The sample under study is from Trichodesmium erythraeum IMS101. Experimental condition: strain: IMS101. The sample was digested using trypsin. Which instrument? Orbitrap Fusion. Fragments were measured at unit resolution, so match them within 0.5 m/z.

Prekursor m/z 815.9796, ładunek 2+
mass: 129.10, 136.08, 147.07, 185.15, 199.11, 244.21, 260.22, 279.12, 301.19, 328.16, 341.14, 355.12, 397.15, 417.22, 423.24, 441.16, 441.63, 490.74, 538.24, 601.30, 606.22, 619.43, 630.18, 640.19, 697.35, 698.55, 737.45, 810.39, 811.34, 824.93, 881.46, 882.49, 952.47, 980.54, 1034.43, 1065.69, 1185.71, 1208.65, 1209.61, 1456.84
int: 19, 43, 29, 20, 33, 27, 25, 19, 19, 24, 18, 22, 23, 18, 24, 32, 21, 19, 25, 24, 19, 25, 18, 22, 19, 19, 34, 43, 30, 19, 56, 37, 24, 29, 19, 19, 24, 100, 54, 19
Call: RIEAVAGLAVLDYLK (confidence 0.99)
Modified residues: none
Monoisotopic mass: 1629.9454 Da
Precursor mass error: -0.5 ppm
Protein: Alanine--tRNA ligase (alaS, Q10VG8)
Position in protein: 691-705
Order not fixed by the main ion series: R1-A6
Peak annotations:
| m/z | ion |
|---|---|
| 1208.65 | b12 |
| 881.46 | b9 |
| 1209.61 | b12+i |
| 136.08 | immonium Y |
| 810.39 | b8 |
| 882.49 | b9+i |
| 441.16 | b9²⁺ |
| 980.54 | b10 |
| 147.07 | y1 |
| 538.24 | y4 |
| 260.22 | y2 |
| 423.24 | y3 |
| 640.19 | b6 |
| 697.35 | b7 |
| 1456.84 | y14-H2O or a14 |
| 129.10 | a1 or y1-H2O |
| 490.74 | b10²⁺ |